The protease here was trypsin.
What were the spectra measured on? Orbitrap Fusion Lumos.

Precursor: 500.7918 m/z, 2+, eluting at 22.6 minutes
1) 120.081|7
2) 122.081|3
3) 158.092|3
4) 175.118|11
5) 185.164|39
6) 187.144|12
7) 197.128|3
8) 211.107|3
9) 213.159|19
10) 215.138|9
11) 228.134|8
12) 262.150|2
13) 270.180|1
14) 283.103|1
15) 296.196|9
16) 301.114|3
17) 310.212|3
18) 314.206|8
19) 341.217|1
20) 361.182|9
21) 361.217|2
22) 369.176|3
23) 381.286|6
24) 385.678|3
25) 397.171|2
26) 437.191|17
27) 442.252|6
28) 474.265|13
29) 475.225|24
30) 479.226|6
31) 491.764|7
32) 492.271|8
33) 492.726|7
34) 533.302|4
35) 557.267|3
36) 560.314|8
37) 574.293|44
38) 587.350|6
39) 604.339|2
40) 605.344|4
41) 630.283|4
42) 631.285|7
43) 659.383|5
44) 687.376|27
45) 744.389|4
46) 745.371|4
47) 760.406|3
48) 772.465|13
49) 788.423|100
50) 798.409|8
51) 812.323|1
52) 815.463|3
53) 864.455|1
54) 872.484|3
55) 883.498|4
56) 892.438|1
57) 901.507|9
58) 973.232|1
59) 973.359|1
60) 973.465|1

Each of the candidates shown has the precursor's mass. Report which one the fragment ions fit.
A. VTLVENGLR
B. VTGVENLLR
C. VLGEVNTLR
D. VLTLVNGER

Candidate D. The b and y ion matches total 4 for A, 2 for B, 5 for C and 9 for D.

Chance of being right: 99%
Peak assignments: [(158.092, "y1-NH3"), (175.118, "y1"), (185.164, "a2"), (187.144, "internal LT-CO"), (197.128, "internal LT-H2O"), (213.159, "b2"), (215.138, "internal LT"), (283.103, "internal NGE-H2O"), (296.196, "b3-H2O"), (301.114, "internal NGE"), (314.206, "b3"), (361.182, "y3"), (442.252, "y8-H2O++"), (475.225, "y4"), (557.267, "y5-NH3"), (574.293, "y5"), (687.376, "y6"), (788.423, "y7"), (883.498, "y8-H2O"), (901.507, "y8")]